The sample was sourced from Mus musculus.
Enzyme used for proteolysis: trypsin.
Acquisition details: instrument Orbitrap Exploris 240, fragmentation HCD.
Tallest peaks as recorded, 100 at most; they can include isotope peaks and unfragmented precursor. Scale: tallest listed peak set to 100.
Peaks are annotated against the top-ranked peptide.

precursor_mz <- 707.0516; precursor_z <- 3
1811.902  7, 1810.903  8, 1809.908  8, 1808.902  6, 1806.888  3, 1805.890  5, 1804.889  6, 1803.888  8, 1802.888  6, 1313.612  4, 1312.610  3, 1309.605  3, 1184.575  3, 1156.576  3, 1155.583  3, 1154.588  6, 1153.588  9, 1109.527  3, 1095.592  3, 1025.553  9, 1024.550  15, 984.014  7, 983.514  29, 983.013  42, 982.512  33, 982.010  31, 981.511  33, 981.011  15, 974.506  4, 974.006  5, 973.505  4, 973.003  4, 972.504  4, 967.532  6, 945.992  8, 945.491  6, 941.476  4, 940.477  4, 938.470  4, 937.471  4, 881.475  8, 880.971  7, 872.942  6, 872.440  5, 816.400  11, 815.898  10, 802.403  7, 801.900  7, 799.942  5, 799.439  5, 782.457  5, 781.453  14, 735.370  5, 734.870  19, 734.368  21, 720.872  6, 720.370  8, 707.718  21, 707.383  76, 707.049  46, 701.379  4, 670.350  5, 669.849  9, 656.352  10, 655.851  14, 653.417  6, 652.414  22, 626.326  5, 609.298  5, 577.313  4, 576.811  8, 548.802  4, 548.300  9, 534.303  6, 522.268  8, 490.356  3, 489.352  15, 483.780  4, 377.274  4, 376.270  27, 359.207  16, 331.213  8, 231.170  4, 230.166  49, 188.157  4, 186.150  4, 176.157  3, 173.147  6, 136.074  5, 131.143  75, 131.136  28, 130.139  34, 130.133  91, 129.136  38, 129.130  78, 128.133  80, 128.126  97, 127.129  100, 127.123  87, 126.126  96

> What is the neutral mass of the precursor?
The m/z less the proton mass (1.00728), all multiplied by 3, is 2118.133 Da.

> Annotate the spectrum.
376.270 [y1 +K[TMT6plex]], 489.352 [y2 +L], 652.414 [y3 +Y], 781.453 [y4 +E], 967.532 [y5 +W], 1024.550 [y6 +G], 1153.588 [y7 +E], 799.439 [y9 2+ +SK[TMT6plex]], 880.971 [y10 2+ +Y], 359.207 [b1 +[TMT6plex]-E], 522.268 [b2 +Y], 609.298 [b3 +S], 483.780 [b4 2+ +K[TMT6plex]], 1095.592 [b5 +E], 548.300 [b5 2+], 576.811 [b6 2+ +G], 669.849 [b7 2+ +W], 734.368 [b8 2+ +E], 815.898 [b9 2+ +Y], 872.440 [b10 2+ +L], 331.213 [a1], 701.379 [precursor-NH3 3+], 707.049 [precursor 3+], 136.074 [imm(Y)], 230.166 [whole tag], 126.126 [tag reporter], 127.123 [tag reporter], 127.129 [tag reporter], 128.126 [tag reporter], 128.133 [tag reporter], 129.130 [tag reporter], 129.136 [tag reporter], 130.133 [tag reporter], 130.139 [tag reporter], 131.136 [tag reporter], 131.143 [tag reporter], 231.170 [whole tag isotope], 377.274 [y1 isotope], 490.356 [y2 isotope], 548.802 [b5 2+ isotope], 577.313 [b6 2+ isotope], 653.417 [y3 isotope], 670.350 [b7 2+ isotope], 707.383 [precursor 3+ isotope], 707.718 [precursor 3+ 2nd isotope], 734.870 [b8 2+ isotope], 735.370 [b8 2+ 2nd isotope], 782.457 [y4 isotope], 799.942 [y9 2+ isotope], 816.400 [b9 2+ isotope], 872.942 [b10 2+ isotope], 881.475 [y10 2+ isotope], 1025.553 [y6 isotope], 1154.588 [y7 isotope], 1155.583 [y7 2nd isotope]

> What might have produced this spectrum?
[TMT6plex]-EYSK[TMT6plex]EGWEYLK[TMT6plex] - near certain, 99%

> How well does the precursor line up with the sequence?
Compared with the calculated m/z (707.0608), the error amounts to -13.0 ppm.

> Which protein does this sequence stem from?
MICOS complex subunit MIC13 (Micos13, Q8R404), residues 105 to 115.